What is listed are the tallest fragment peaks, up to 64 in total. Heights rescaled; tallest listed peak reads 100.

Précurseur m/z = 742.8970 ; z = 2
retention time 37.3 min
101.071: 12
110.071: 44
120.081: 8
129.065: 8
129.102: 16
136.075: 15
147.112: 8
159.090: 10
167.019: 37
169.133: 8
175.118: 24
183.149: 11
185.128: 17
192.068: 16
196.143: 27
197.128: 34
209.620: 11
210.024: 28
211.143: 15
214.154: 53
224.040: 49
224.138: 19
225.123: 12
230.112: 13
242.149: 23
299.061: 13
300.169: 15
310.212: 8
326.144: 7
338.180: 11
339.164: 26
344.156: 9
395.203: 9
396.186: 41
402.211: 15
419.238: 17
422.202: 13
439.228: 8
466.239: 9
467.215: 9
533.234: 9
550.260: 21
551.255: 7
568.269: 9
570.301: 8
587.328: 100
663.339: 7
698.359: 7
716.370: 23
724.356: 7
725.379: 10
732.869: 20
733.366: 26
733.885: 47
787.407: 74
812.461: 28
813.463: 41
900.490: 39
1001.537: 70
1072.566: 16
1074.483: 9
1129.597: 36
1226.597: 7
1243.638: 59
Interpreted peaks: 175.118 [y1], 419.238 [y3], 587.328 [y5], 716.370 [y6], 787.407 [y7], 900.490 [y8], 1001.537 [y9], 1072.566 [y10], 1129.597 [y11], 1243.638 [y12], 242.149 [b2], 402.211 [y3-NH3], 570.301 [y5-NH3], 698.359 [y6-H2O], 224.138 [b2-H2O], 225.123 [b2-NH3], 338.180 [b3-H2O], 339.164 [b3-NH3], 395.203 [b4-H2O], 396.186 [b4-NH3], 466.239 [b5-H2O], 568.269 [b6-NH3], 101.071 [a1], 214.154 [a2], 733.885 [prec-H2O 2+], 129.065 [int GA], 185.128 [int LA], 230.112 [int GAT], 344.156 [int NGAT], 120.081 [immonium F]
Ranked matches:
  QLNGATLAEPAPFR (weak, 50%)
  QLNGATIAEPAPFR (weak, 50%)
Mass alone cannot separate the I and L versions.
Measured neutral mass: 1483.779 Da

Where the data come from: Enzymatic digestion was performed using trypsin. Instrument of acquisition: Q Exactive HF.